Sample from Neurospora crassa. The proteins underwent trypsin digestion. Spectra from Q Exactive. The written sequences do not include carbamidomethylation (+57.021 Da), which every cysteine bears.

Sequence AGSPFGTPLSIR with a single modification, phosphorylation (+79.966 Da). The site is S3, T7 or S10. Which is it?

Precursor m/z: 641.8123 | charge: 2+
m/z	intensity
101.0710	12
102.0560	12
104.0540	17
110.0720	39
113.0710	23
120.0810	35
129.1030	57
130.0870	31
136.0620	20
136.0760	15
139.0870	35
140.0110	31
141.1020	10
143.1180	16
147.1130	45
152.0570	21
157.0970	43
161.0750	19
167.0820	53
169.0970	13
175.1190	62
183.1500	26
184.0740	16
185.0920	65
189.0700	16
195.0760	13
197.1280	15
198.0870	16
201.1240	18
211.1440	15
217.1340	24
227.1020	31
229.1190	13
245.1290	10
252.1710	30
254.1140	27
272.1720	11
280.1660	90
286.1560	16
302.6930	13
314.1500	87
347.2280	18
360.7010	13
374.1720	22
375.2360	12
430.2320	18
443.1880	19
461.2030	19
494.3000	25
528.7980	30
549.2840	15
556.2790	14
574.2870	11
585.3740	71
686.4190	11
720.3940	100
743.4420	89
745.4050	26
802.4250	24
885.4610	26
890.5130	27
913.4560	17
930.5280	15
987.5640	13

The peptide is AGS[+79.9663]PFGTPLSIR, with the modification on S3. The ion evidence from y7 at 743.4420, y8 at 890.5130 and y9 at 987.5640 matches a modified S3 and not a modification on T7. On the basis of y5 at 585.3740, y7 at 743.4420 and y8 at 890.5130, the site that fits is S3, not S10.

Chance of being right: 99%
Fragment ions: {"a2": 101.0710, "immonium F": 120.0810, "y1": 175.1190, "b3-H3PO4": 198.0870, "y3": 375.2360, "y10-H3PO4++": 528.7980, "y5": 585.3740, "y6": 686.4190, "y7": 743.4420, "y8": 890.5130, "y9": 987.5640}